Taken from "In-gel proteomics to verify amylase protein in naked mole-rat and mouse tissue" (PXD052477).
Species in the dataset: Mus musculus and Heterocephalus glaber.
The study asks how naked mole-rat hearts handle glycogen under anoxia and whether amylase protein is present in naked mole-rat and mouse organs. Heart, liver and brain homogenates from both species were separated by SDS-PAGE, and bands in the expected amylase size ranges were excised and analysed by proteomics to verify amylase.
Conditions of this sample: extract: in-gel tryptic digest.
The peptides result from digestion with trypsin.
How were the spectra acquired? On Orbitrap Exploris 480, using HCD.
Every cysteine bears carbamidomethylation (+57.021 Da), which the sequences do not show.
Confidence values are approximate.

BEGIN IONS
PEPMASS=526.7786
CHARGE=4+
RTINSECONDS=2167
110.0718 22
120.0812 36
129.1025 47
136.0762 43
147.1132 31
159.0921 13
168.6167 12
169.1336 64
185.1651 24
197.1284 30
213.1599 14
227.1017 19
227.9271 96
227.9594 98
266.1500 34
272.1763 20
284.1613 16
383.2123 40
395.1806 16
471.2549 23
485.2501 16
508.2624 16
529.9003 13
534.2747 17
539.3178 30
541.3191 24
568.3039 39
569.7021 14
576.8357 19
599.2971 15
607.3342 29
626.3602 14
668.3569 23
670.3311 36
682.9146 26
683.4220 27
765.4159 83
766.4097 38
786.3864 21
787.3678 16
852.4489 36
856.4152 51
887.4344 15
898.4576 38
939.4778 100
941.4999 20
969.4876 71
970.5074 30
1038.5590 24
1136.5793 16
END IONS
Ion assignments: y1 +K (147.1132), y4 +YTK (539.3178), y5 +E (668.3569), y6 +P (765.4159), y6^2+ (383.2123), y7 +S (852.4489), y8 +S (939.4778), y9 +V (1038.5590), y10^2+ +P (568.3039), b4 (508.2624), b5 +V (607.3342), b8 +YAG (898.4576), b9 +A (969.4876), b9^2+ (485.2501), b13^2+ (670.3311), y1-H2O (129.1025), b18-H2O^2+ (970.5074), a2 (272.1763), a9 (941.4999), internal PV-CO (169.1336), internal PV (197.1284), internal PE (227.1017), internal PVS-H2O (266.1500), internal PVS (284.1613), internal WAH (395.1806), imm H (110.0718), imm Y (136.0762), imm W (159.0921)
Best candidate: LWAHVYAGAPVSSPEYTKK
Certainty: very strong, 99%
PTMs: none; Elemental formula: C99H146N24O27; Calculated monoisotopic mass: 2103.0789 Da; Error: +3.0 ppm; Share of listed intensity explained: 61%; Bond coverage: 11 of 18; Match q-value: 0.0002